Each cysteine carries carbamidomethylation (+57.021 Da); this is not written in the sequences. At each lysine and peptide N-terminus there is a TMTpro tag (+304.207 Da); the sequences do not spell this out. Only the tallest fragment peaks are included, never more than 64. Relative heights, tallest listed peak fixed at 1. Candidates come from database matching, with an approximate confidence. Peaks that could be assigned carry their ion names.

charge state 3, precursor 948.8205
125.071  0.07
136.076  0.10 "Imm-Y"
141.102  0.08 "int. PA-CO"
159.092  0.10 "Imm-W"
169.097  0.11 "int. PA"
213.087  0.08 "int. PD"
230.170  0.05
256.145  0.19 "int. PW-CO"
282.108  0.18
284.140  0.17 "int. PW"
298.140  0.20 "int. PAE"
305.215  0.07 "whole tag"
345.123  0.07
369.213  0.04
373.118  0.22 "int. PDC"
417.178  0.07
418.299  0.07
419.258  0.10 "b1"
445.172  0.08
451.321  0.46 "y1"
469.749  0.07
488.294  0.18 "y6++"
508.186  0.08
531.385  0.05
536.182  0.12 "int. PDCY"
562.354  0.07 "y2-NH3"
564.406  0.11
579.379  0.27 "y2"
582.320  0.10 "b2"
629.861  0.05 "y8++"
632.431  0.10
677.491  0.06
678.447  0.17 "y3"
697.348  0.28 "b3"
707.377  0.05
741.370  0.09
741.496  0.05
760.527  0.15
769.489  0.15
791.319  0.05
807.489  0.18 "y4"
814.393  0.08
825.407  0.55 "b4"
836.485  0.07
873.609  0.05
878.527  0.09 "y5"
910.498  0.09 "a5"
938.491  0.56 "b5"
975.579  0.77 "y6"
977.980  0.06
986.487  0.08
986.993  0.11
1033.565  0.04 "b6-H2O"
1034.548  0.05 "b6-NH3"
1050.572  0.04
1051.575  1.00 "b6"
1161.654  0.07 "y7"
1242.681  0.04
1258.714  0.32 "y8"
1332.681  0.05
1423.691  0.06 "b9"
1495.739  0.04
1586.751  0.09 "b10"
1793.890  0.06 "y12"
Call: NYDQILPDCYPWPAEVQK, 99%
Modifications: only the fixed ones; Chemical formula: C118[13C]14H196N26[15N]4O37S; Calculated mass: 2843.4449 Da; Error: -1.9 ppm; Matched intensity: 75%; Bonds covered: 15 of 17; Organism: Mus musculus; Precursor neutral mass: 2843.440 Da; Peptide ends: one end was not made by the enzyme; Stretches of unproven order: P7-C9

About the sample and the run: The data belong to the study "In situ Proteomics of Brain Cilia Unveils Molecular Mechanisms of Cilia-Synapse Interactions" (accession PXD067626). Taxonomy: Mus musculus. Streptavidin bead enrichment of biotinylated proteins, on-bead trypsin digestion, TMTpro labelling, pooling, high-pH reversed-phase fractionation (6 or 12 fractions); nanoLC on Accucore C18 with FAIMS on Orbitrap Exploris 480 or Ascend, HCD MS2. Recorded for this sample: extract: streptavidin-enriched biotinylated proteins; fraction: fraction 7. Protease: trypsin. The fragments were produced by HCD.